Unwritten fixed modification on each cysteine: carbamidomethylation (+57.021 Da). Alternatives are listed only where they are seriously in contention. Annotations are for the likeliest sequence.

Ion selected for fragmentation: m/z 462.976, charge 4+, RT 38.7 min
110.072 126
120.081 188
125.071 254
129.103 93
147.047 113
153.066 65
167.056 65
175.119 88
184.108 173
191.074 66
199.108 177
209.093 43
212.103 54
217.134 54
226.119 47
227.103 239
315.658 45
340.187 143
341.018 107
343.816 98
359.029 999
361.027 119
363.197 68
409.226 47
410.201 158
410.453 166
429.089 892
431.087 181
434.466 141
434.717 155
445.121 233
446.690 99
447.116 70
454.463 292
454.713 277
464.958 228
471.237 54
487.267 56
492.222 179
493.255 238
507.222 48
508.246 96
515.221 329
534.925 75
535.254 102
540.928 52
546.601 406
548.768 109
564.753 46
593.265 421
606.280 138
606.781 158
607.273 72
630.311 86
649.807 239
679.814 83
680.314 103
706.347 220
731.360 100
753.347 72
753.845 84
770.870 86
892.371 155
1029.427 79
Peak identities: 175.119 = y1 +R; 892.371 = y7; 446.690 = y7^2; 1029.427 = y8 +H; 515.221 = y8^2; 343.816 = y8^3; 564.753 = y9^2 +V; 593.265 = y10^2 +G; 649.807 = y11^2 +I; 706.347 = y12^2 +L; 471.237 = y12^3; 770.870 = y13^2 +E; 546.601 = y14^3 +P; 410.201 = y14^4; 434.466 = y15^4 +P; 212.103 = b2 +NP; 184.108 = a2; 340.187 = int(PEL); 110.072 = immonium H; 120.081 = immonium F; 410.453 = y14^4 13C; 434.717 = y15^4 13C
Sequences that fit:
1. NPPELIGVHCTHGFN(deam)R (99%)
Mods: deamidation on N15 | Calculated mass: 1847.8737 Da | Share of listed intensity explained: 35% | Backbone bonds with an ion: 10 of 15 | Protein: mRNA-capping enzyme (RNGTT, O60942) | Position in protein: 117-132 | Organism: Homo sapiens | Precursor neutral mass: 1847.875 Da

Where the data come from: This sample is of Homo sapiens origin. The peptides come from proteins digested with trypsin. How were the ions fragmented? By HCD.